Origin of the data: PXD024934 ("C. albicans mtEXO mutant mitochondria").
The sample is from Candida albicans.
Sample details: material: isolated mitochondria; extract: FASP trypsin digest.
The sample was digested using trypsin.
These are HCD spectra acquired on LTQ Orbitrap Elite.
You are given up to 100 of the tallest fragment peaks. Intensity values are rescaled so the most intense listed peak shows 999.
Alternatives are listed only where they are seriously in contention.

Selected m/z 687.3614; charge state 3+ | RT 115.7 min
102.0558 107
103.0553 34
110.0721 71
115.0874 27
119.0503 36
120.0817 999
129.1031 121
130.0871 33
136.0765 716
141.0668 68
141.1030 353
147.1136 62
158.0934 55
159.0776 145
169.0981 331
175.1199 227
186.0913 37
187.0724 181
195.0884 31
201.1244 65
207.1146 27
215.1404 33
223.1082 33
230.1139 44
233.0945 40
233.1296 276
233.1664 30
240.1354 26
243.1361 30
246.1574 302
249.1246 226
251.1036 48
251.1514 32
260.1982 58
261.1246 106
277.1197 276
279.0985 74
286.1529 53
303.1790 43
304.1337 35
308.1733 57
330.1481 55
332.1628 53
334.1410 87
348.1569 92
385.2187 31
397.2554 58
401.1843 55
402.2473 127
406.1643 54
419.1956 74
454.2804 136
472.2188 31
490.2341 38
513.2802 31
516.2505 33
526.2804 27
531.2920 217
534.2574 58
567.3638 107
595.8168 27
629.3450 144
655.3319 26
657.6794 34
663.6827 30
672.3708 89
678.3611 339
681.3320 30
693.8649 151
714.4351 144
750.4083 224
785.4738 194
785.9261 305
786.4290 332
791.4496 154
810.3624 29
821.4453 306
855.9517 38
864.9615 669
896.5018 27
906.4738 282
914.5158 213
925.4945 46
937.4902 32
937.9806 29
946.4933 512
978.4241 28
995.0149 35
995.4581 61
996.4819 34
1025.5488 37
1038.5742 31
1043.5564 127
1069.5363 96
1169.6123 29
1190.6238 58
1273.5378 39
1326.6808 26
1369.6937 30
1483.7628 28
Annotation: 175.1199 -> y1, 246.1574 -> y2, 672.3708 -> y6, 629.3450 -> y11++, 693.8649 -> y12++, 750.4083 -> y13++, 785.9261 -> y14++, 821.4453 -> y15++, 864.9615 -> y16++, 946.4933 -> y17++, 995.0149 -> y18++, 663.6827 -> y18+++, 169.0981 -> b2, 332.1628 -> b3, 419.1956 -> b4, 490.2341 -> b5, 158.0934 -> y1-NH3, 925.4945 -> y8-NH3, 1038.5742 -> y9-NH3, 1169.6123 -> y10-NH3, 1369.6937 -> y12-NH3, 855.9517 -> y16-H2O++, 937.4902 -> y17-H2O++, 937.9806 -> y17-NH3++, 401.1843 -> b4-H2O, 472.2188 -> b5-H2O, 141.1030 -> a2, 141.0668 -> internal-SA-H2O, 159.0776 -> internal-SA, 201.1244 -> internal-SL, 215.1404 -> internal-LE-CO, 223.1082 -> internal-YS-CO, 230.1139 -> internal-SAA, 233.0945 -> internal-YS-H2O, 233.1296 -> internal-PY-CO, 243.1361 -> internal-LE, 251.1036 -> internal-YS, 261.1246 -> internal-PY, 330.1481 -> internal-PYS-H2O, 348.1569 -> internal-PYS, 454.2804 -> internal-RPSL, 102.0558 -> imm(E), 136.0765 -> imm(Y), 786.4290 -> y14++ iso1
Hits:
1. APYSAALEAMLNRPSLEAR (99%)
Chemical formula: C89H146N26O28S
Monoisotopic mass: 2059.0521 Da
Mass error: +5.0 ppm
Explained intensity: 55%
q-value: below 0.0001
Species: Candida albicans
Neutral mass: 2059.062 Da